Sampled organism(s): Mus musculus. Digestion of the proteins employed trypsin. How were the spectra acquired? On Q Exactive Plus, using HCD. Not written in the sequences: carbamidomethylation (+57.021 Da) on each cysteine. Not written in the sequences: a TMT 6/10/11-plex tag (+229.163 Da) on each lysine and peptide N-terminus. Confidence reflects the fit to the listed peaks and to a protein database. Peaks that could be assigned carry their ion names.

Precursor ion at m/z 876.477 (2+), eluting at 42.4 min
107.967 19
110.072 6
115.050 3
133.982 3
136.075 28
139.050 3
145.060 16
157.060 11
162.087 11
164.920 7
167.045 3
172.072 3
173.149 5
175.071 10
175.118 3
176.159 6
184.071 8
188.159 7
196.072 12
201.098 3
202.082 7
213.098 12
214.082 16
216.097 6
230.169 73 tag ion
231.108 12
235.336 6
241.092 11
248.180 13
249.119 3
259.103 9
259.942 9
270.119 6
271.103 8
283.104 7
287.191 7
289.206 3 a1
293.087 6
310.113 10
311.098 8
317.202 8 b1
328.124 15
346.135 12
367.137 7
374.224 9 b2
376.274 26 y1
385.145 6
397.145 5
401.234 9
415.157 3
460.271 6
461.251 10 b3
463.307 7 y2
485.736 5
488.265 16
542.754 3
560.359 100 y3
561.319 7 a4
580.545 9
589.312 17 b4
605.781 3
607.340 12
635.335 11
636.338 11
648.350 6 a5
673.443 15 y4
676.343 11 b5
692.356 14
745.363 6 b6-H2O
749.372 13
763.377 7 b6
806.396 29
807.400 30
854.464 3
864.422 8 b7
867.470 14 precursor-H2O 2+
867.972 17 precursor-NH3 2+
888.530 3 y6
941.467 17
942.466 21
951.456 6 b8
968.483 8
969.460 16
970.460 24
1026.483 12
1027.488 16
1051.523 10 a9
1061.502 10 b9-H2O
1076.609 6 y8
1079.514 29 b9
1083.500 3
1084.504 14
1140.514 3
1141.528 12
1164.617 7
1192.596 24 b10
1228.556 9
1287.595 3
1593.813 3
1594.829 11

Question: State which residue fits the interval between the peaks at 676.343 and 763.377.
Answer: Peak-to-peak difference 87.034; matches serine (S), residue mass 87.032.

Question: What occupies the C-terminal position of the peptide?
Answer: That is lysine (K).

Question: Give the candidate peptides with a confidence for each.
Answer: SGSQSSTSQLPSK, confident, 99%

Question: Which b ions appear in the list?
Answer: b1, b2, b3, b4, b5, b6, b7, b8, b9 and b10.